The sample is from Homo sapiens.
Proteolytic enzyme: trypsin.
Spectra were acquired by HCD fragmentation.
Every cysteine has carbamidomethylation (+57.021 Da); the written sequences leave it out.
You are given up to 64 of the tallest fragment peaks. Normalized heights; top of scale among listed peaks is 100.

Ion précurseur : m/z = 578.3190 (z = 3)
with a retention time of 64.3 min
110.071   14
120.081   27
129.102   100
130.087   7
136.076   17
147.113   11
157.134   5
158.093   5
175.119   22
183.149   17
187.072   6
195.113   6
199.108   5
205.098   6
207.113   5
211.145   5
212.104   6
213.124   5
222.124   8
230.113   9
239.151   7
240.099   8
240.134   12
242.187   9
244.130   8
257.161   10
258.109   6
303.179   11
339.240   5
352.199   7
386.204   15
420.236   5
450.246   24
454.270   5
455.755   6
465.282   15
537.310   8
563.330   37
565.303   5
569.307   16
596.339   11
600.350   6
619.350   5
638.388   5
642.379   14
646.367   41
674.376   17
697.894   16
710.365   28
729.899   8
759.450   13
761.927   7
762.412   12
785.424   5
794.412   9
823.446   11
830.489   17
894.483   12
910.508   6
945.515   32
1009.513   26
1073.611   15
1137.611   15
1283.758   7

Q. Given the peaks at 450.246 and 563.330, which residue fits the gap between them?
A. Here the gap is 113.084, a match for leucine or isoleucine (L/I) with its residue mass of 113.084.

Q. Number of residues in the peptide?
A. Number of residues: 14.

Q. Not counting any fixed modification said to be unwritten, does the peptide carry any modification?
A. Yes. Present: oxidation on M10.

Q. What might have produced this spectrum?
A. KQEPIKDALM(ox)LFQR (almost certain, 99%)

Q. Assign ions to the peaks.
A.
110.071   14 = unknown
120.081   27 = b(2)-H2O²⁺
129.102   100 = unknown
130.087   7 = unknown
136.076   17 = unknown
147.113   11 = unknown
157.134   5 = unknown
158.093   5 = y(1)-NH3
175.119   22 = y(1)
183.149   17 = internal PI-CO
187.072   6 = internal DA
195.113   6 = unknown
199.108   5 = unknown
205.098   6 = unknown
207.113   5 = unknown
211.145   5 = internal PI
212.104   6 = unknown
213.124   5 = unknown
222.124   8 = unknown
230.113   9 = internal QE-CO
239.151   7 = b(2)-H2O
240.099   8 = internal QE-H2O
240.134   12 = b(2)-NH3
242.187   9 = internal IK
244.130   8 = internal KD
257.161   10 = b(2)
258.109   6 = internal QE
303.179   11 = y(2)
339.240   5 = internal PIK
352.199   7 = unknown
386.204   15 = b(3)
420.236   5 = b(7)²⁺
450.246   24 = y(3)
454.270   5 = internal PIKD
455.755   6 = b(8)²⁺
465.282   15 = unknown
537.310   8 = y(9)-CH4SO²⁺
563.330   37 = y(4)
565.303   5 = unknown
569.307   16 = y(9)²⁺
596.339   11 = b(5)
600.350   6 = unknown
619.350   5 = unknown
638.388   5 = internal PIKDAL
642.379   14 = y(11)-CH4SO²⁺
646.367   41 = y(5)-CH4SO
674.376   17 = y(11)²⁺
697.894   16 = unknown
710.365   28 = y(5)
729.899   8 = y(12)-H2O²⁺
759.450   13 = y(6)-CH4SO
761.927   7 = unknown
762.412   12 = unknown
785.424   5 = unknown
794.412   9 = y(13)-NH3²⁺
823.446   11 = y(6)
830.489   17 = y(7)-CH4SO
894.483   12 = y(7)
910.508   6 = b(8)
945.515   32 = y(8)-CH4SO
1009.513   26 = y(8)
1073.611   15 = y(9)-CH4SO
1137.611   15 = y(9)
1283.758   7 = unknown